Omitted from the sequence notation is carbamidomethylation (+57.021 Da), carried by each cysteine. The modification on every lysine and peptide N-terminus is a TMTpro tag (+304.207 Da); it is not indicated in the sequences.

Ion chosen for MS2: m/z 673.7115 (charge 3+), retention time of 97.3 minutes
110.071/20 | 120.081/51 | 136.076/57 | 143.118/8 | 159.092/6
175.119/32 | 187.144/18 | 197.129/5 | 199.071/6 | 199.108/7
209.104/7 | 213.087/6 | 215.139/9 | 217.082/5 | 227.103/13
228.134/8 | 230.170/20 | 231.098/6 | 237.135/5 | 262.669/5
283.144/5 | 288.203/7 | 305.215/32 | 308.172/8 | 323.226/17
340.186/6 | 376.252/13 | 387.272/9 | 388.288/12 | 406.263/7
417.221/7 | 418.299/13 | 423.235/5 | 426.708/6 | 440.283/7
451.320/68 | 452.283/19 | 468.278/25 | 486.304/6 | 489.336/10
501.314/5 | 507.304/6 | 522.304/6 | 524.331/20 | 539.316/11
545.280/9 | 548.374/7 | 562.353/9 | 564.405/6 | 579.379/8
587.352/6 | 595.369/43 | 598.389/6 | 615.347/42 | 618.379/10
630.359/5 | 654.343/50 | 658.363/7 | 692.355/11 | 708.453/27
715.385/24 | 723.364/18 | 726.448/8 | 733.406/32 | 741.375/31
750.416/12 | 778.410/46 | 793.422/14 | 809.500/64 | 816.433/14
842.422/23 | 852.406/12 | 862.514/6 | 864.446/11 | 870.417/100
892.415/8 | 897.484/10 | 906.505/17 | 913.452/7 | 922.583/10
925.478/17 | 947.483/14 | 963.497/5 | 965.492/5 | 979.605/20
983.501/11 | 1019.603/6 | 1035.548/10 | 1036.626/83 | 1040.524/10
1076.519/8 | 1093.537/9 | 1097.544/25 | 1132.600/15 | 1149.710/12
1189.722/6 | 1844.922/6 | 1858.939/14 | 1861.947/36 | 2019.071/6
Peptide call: FSDSEIGGITIAHVIR
ID confidence: near certain, 99%
PTMs: only the fixed ones
Elemental formula: C84[13C]7H148N22[15N]2O27
Error: +0.3 ppm
Intensity explained: 51%
Backbone bonds with an ion: 15 of 15
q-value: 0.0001
Organism: Mus musculus
Residues the ladder does not order: none
Fragment matches:
ion	m/z
imm. H	110.071
imm. F	120.081
y1+	175.119
IT-CO internal	187.144
IT-H2O internal	197.129
SE-H2O internal	199.071
AH internal	209.104
IT internal	215.139
SE internal	217.082
IGG internal	228.134
HV internal	237.135
y4++	262.669
y2+	288.203
intact tag	305.215
AHV internal	308.172
y3+	387.272
TIAH internal	423.235
b1+	452.283
y4-NH3+	507.304
y4+	524.331
b2+	539.316
y5+	595.369
b3+	654.343
y6+	708.453
b4-H2O+	723.364
b4+	741.375
y7+	809.500
a5+	842.422
b5-H2O+	852.406
b5+	870.417
y8+	922.583
b6-H2O+	965.492
y9+	979.605
b6+	983.501
y10-NH3+	1019.603
y10+	1036.626
b7+	1040.524
b8+	1097.544
y11+	1149.710
Probable co-eluting peptide: AIEDMTEEAFQK (3+, m/z 674.02): y1+ 451.320, b2+ 489.336, y2+ 579.379, b3+ 618.379, y3+ 726.448, b4+ 733.406, b5+ 864.446

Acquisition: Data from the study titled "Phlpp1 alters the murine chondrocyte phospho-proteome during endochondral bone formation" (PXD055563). This sample is of Mus musculus origin. Recorded for this sample: material: chondrocytes; extract: total protein (unenriched); fraction: 08. Digestion was done with trypsin. What were the spectra measured on? Orbitrap Fusion Lumos.